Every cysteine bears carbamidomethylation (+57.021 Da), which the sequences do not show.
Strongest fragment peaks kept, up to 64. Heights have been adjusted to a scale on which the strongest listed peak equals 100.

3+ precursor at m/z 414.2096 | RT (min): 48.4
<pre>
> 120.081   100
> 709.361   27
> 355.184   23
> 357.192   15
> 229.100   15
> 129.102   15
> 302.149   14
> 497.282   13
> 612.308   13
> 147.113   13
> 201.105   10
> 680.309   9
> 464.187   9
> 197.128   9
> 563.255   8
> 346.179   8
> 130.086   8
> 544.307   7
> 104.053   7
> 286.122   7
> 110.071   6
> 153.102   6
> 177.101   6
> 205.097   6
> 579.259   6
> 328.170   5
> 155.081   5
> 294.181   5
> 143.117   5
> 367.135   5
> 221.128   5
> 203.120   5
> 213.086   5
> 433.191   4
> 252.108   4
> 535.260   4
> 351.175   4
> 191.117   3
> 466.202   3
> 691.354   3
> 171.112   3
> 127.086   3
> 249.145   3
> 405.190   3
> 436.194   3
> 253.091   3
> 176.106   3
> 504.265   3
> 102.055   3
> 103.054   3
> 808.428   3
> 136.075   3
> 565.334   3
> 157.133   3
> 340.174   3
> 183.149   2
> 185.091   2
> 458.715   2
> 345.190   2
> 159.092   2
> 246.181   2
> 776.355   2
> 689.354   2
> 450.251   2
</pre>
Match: FGPMVPDGGHVK 0.99
Modifications: none
Precursor mass error: -0.0 ppm
Backbone bonds with an ion: 8 of 11
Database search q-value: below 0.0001
Taxon: Marchantia polymorpha
Residues whose order the peaks leave open: F1-G2, G8-H10
Annotation: 104.05 [immonium M]; 110.07 [immonium H]; 120.08 [immonium F]; 127.09 [int(GP-CO)]; 129.10 [y1-H2O]; 130.09 [y1-NH3]; 147.11 [y1]; 155.08 [int(GP)]; 177.10 [a2]; 185.09 [int(PD-CO)]; 197.13 [int(VP)]; 201.11 [int(PM-CO)]; 205.10 [b2]; 213.09 [int(PD)]; 229.10 [int(PM)]; 246.18 [y2]; 249.15 [y5(2+)]; 252.11 [int(GGH)]; 286.12 [int(GPM)]; 302.15 [b3]; 328.17 [int(PMV)]; 346.18 [y7-H2O(2+)]; 351.18 [int(GGHV)]; 355.18 [y7(2+)]; 367.14 [int(DGGH)]; 433.19 [b4]; 464.19 [int(PDGGH)]; 497.28 [y5]; 563.26 [int(PDGGHV)]; 612.31 [y6]; 691.35 [y7-H2O]; 709.36 [y7]; 808.43 [y8]

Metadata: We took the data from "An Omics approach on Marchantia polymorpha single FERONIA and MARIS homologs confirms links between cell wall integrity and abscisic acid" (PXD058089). The sample is from Marchantia polymorpha. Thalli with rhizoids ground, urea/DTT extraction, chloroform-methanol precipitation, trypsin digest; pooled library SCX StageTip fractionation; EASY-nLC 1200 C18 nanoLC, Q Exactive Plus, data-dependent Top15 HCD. Experimental condition: run type: fraction series; material: thallus with rhizoids; pooled conditions: Tak-1, Tak-2, Mpfer-1, Mpmri-1; extract: strong cation exchange fractionation; fraction: SCX fraction 8. The protein sample was treated with trypsin for digestion. Spectra from Q Exactive Plus, fragmentation method HCD.